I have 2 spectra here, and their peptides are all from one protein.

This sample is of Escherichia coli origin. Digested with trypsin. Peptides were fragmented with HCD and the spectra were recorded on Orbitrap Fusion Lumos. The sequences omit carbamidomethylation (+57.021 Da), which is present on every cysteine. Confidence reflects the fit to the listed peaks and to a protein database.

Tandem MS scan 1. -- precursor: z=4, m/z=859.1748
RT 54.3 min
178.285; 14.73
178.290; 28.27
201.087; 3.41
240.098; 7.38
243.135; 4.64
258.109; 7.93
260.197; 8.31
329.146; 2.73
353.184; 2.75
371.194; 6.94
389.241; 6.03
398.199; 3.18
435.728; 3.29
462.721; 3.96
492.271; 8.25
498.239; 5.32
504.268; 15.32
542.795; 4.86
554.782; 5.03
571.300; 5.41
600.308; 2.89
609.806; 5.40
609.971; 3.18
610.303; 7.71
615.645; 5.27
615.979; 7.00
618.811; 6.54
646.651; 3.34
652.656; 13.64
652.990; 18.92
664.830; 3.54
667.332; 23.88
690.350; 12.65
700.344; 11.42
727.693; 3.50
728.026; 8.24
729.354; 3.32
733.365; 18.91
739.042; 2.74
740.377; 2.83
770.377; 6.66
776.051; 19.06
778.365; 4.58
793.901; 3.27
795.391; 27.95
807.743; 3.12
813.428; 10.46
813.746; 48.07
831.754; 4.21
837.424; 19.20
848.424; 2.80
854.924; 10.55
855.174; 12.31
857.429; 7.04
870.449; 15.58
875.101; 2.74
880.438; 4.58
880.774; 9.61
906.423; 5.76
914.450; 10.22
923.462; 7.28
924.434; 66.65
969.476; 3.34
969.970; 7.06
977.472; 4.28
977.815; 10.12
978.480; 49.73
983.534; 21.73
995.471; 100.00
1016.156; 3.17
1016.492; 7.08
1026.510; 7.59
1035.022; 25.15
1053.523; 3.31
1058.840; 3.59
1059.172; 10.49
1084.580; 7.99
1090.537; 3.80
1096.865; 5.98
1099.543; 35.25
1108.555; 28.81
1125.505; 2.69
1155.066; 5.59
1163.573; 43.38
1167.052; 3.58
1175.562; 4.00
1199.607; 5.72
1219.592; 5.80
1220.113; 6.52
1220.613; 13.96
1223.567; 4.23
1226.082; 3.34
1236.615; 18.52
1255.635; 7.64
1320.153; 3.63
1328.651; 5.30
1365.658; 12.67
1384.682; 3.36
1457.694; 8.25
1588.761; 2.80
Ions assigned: 260.197 y2 +LK, 389.241 y3 +E, 504.268 y4 +D, 667.332 y5 +Y, 795.391 y6 +Q, 398.199 y6(2+), 924.434 y7 +E, 462.721 y7(2+), 995.471 y8 +A, 498.239 y8(2+), 1108.555 y9 +L, 554.782 y9(2+), 1236.615 y10 +Q, 618.811 y10(2+), 1365.658 y11 +E, 1053.523 y17(2+), 1175.562 y19(2+) +DE, 1226.082 y20(2+) +T, 571.300 b4, 700.344 b5 +E, 813.428 b6 +L, 870.449 b7 +G, 435.728 b7(2+), 983.534 b8 +L, 492.271 b8(2+), 1084.580 b9 +T, 542.795 b9(2+), 1199.607 b10 +D, 600.308 b10(2+), 1328.651 b11 +E, 664.830 b11(2+), 1457.694 b12 +E, 729.354 b12(2+), 857.429 b14(2+) +KQ, 914.450 b15(2+) +N, 609.971 b15(3+), 978.480 b16(2+) +Q, 652.656 b16(3+), 1035.022 b17(2+) +L, 690.350 b17(3+), 1099.543 b18(2+) +E, 733.365 b18(3+), 1163.573 b19(2+) +Q, 776.051 b19(3+), 1220.113 b20(2+) +L, 813.746 b20(3+), 1255.635 b21(2+) +A, 837.424 b21(3+), 1320.153 b22(2+) +E, 880.438 b22(3+), 977.472 b24(3+) +QY, 1058.840 b26(3+) +DE, 778.365 y6-NH3, 906.423 y7-H2O, 1090.537 y9-H2O, 1219.592 y10-NH3, 609.806 y10-H2O(2+), 610.303 y10-NH3(2+), 1167.052 y19-NH3(2+), 848.424 b14-H2O(2+), 969.476 b16-H2O(2+), 969.970 b16-NH3(2+), 1026.510 b17-NH3(2+), 1155.066 b19-NH3(2+), 854.924 prec-NH3(4+), 201.087 int AE, 240.098 int EQ-H2O, 243.135 int LE, 258.109 int EQ, 329.146 int AEQ, 353.184 int QLE-H2O, 371.194 int QLE, 652.990 b16(3+) 13C, 855.174 prec-NH3(4+) 13C, 880.774 b22(3+) 13C, 1059.172 b26(3+) 13C, 1220.613 b20(2+) 13C
Ranked matches:
1. DRWLELGLTDEEKQNQLEQLAEQYDELK | 0.99

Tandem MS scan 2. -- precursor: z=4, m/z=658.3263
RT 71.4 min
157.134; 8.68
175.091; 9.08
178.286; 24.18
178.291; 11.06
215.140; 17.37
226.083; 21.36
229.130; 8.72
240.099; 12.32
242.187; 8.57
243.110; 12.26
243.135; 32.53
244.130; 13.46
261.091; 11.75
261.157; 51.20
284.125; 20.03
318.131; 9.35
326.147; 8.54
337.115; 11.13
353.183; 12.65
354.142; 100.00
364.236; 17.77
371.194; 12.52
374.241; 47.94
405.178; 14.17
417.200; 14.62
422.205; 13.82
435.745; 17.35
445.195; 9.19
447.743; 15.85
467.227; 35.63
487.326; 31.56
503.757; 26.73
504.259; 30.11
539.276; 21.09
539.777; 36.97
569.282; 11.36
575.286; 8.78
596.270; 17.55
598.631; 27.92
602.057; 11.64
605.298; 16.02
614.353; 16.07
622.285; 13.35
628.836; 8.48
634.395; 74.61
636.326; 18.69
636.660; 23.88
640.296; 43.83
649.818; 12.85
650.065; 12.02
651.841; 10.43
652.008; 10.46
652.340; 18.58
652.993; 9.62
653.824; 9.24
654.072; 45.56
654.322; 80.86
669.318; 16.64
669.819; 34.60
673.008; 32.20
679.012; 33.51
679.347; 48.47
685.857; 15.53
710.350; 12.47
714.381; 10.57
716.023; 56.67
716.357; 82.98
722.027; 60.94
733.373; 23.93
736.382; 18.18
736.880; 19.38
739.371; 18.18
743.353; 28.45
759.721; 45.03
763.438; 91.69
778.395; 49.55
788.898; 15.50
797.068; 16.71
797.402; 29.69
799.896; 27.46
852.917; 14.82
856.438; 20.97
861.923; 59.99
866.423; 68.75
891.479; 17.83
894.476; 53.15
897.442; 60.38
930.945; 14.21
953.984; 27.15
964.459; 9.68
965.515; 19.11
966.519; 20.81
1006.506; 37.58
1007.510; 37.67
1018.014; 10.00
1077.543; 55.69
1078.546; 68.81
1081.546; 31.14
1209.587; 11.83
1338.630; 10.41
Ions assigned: 651.841 y10(2+), 733.373 y11(2+) +Y, 797.402 y12(2+) +Q, 861.923 y13(2+) +E, 897.442 y14(2+) +A, 598.631 y14(3+), 953.984 y15(2+) +L, 636.326 y15(3+), 1018.014 y16(2+) +Q, 679.012 y16(3+), 722.027 y17(3+) +E, 759.721 y18(3+) +L, 602.057 y19(4+) +Q, 226.083 b2 +(pyro)-QN, 354.142 b3 +Q, 467.227 b4 +L, 596.270 b5 +E, 852.917 y13-H2O(2+), 337.115 b3-NH3, 326.147 a3, 653.824 prec-H2O(4+), 654.072 prec-NH3(4+), 353.183 int QLE-H2O, 371.194 int QLE, 636.660 y15(3+) 13C, 654.322 prec-NH3(4+) 13C, 679.347 y16(3+) 13C
Ranked matches:
1. (pyro)-QNQLEQLAEQYDELKHEFEKK | 0.99
Likely interfering peptide: IIHPMGEIDAMEFLINK [z=3] - 261.157 y2, 364.236 b3, 374.241 y3, 487.326 y4, 634.395 y5, 763.438 y6, 778.395 b7, 891.479 b8, 894.476 y7, 965.515 y8, 1006.506 b9, 1077.543 b10

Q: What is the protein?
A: DNA-directed RNA polymerase subunit beta (rpoB, P0A8V4).

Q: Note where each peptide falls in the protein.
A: DRWLELGLTDEEKQNQLEQLAEQYDELK (995-1022), QNQLEQLAEQYDELKHEFEKK (1008-1028).

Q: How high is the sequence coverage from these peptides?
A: 34 out of 1342 residues (3%).